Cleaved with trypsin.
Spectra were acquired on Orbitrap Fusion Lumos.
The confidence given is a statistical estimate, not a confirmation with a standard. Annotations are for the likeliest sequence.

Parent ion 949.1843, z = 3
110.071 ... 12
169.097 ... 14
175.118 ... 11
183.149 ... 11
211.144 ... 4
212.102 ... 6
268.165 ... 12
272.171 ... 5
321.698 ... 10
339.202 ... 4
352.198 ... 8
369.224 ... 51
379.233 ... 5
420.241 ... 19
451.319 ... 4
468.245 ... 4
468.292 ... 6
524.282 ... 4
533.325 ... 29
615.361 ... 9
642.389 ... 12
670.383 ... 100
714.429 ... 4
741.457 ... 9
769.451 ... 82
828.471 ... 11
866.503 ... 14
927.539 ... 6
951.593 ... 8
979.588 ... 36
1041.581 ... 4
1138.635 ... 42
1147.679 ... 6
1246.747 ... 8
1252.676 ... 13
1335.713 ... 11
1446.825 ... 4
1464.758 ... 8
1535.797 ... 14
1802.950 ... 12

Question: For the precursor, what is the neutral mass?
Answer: 2844.531 Da. Working: subtract the proton mass 1.00728 from the m/z, then multiply by 3.

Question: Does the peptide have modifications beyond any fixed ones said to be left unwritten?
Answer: Yes. To report: a TMTpro tag on the N-terminus and oxidation on M12.

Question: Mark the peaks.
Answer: y1 +R (175.118); y2 +P (272.171); y3 +P (369.224); y4 +V (468.292); y5 +F (615.361); y6 +V (714.429); y7 +N (828.471); y8 +V (927.539); y9 +N (1041.581); y10 +P (1138.635); y11 +N (1252.676); b1 +(+304.21)-D (420.241); b2 +L (533.325); b3 +H (670.383); b4 +V (769.451); b5 +P (866.503); b6 +I (979.588); b8 +PA (1147.679); b9 +V (1246.747); b11 +AE (1446.825); y3-NH3 (352.198); y12-CH4SO (1335.713); y13-CH4SO (1464.758); y14-CH4SO (1535.797); y17-CH4SO (1802.950); a3 (642.389); a4 (741.457); a6 (951.593); internal-PA (169.097); internal-PI-CO (183.149); internal-PI (211.144); internal-NP (212.102); internal-PAV (268.165); internal-PAVA (339.202); internal-PIPA (379.233); internal-PAVAE (468.245); internal-PNVNV (524.282); imm(H) (110.071)

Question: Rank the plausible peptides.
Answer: (+304.21)-DLHVPIPAVAEM(+15.99)NPNVNVFVPPR, confident